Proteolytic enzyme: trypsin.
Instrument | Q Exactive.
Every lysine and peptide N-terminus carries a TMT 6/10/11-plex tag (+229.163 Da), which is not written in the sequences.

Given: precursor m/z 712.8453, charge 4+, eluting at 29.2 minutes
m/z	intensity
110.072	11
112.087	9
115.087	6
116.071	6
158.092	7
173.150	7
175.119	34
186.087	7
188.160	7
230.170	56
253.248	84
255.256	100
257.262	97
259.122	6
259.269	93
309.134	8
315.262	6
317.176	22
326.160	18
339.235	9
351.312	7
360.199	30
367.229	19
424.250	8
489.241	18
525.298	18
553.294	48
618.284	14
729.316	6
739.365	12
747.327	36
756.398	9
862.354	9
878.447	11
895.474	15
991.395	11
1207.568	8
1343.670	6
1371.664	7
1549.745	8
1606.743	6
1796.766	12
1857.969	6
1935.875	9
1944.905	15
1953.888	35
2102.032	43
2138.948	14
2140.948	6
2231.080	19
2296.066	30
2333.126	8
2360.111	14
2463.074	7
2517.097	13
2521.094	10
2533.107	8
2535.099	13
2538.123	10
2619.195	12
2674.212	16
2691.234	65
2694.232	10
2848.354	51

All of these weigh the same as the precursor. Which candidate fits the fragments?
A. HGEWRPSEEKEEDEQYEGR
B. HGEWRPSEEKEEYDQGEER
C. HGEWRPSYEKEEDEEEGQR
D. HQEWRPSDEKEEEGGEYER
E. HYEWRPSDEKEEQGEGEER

Answer: C
Count of matched b and y ions: 9 for A, 11 for B, 19 for C, 3 for D and 3 for E.

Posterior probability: 99%
What each peak is: y1 at 175.119; y3 at 360.199; y4 at 489.241; y5 at 618.284; y6 at 747.327; y7 at 862.354; y8 at 991.395; y11 at 1606.743; y14 at 1953.888; y16 at 2296.066; b1 at 367.229; b2 at 424.250; b3 at 553.294; b5 at 895.474; b9 at 1371.664; b11 at 1857.969; b13 at 2102.032; b14 at 2231.080; b15 at 2360.111; y1-NH3 at 158.092; y6-H2O at 729.316; y14-H2O at 1935.875; b5-NH3 at 878.447; a1 at 339.235; a3 at 525.298; a9 at 1343.670; p at 2848.354; Imm-H at 110.072; Imm-R-NH3 at 112.087; tag ion at 230.170